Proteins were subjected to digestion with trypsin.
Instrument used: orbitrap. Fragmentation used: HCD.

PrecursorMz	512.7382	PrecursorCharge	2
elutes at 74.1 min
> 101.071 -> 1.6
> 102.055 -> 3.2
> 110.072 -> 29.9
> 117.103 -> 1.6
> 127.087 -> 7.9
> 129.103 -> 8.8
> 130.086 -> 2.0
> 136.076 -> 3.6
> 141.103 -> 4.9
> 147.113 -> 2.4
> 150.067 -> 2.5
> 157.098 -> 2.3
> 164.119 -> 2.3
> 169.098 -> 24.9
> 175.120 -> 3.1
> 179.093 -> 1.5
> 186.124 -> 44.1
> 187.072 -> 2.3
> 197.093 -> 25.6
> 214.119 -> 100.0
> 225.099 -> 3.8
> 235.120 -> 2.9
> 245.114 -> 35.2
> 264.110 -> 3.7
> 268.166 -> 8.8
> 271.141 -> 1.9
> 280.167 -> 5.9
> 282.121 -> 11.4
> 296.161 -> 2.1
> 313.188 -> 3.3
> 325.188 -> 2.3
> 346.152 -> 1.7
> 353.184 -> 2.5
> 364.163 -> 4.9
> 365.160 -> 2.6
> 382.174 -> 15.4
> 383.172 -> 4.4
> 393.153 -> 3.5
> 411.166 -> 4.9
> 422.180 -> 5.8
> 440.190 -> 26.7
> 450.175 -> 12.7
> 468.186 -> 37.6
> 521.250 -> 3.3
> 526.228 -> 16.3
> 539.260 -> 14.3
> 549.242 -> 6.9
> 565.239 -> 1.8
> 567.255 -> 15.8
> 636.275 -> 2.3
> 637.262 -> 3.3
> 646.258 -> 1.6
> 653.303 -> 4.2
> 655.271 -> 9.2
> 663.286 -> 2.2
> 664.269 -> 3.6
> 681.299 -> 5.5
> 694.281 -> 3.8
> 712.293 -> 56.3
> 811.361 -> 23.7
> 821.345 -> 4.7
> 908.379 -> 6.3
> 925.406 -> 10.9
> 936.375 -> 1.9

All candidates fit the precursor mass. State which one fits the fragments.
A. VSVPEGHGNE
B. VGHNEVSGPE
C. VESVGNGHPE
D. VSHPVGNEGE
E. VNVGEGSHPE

E, i.e. VNVGEGSHPE. The b and y ion matches total 1 for A, 3 for B, 3 for C, 1 for D and 9 for E.

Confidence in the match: confident, 99%
Interpreted peaks: 102.055 -> immonium E, 110.072 -> immonium H, 129.103 -> internal-VG-CO, 157.098 -> internal-VG, 186.124 -> a2, 187.072 -> internal-GE, 197.093 -> b2-NH3, 214.119 -> b2, 225.099 -> internal-SH, 235.120 -> internal-HP, 245.114 -> y2, 264.110 -> internal-GSH-H2O, 271.141 -> internal-NVG, 282.121 -> internal-GSH, 296.161 -> b3-NH3, 313.188 -> b3, 353.184 -> b4-NH3, 364.163 -> y3-H2O, 382.174 -> y3, 411.166 -> internal-EGSH, 526.228 -> y5, 637.262 -> y6-H2O, 655.271 -> y6, 694.281 -> y7-H2O, 712.293 -> y7, 811.361 -> y8, 908.379 -> y9-NH3, 925.406 -> y9